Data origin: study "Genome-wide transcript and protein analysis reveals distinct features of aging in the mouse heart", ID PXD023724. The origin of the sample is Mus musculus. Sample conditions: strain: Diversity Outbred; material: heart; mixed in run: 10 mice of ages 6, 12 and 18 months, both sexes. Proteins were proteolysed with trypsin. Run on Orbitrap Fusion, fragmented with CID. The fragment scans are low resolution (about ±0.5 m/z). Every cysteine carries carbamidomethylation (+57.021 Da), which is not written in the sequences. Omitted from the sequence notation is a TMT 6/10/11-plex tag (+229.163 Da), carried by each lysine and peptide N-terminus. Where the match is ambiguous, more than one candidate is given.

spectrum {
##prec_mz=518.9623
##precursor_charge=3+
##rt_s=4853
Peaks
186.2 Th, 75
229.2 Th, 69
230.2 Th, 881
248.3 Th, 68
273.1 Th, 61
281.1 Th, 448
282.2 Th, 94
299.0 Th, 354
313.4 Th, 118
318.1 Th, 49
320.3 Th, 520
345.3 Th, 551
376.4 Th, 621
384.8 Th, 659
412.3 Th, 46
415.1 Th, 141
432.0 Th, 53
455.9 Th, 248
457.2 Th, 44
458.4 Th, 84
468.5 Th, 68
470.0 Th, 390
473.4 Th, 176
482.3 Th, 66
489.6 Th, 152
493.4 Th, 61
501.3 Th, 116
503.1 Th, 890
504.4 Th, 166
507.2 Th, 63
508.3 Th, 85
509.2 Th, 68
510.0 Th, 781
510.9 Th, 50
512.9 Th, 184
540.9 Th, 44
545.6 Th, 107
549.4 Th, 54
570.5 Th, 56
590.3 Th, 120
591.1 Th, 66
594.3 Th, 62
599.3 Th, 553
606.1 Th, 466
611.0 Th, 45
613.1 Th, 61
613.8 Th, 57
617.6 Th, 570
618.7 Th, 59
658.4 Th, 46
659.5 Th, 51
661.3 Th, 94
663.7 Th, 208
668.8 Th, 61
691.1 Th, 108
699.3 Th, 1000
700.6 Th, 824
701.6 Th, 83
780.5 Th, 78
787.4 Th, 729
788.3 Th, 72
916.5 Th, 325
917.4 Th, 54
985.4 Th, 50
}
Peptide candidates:
1) DLSLEEIQK + a sodium ion in place of a proton (+21.982 Da) (site open) [0.90]
Ion assignments: b1+ 345.3, y1+ 376.4, y4++ 384.8, b2+ 458.4, b6++ 470.0, b3+ 545.6, y7++ 549.4, b8++ 590.3, y8++ 606.1, y3+ 617.6, y3+ M+1 618.7, b4+ 658.4, b5+ 787.4, b5+ M+1 788.3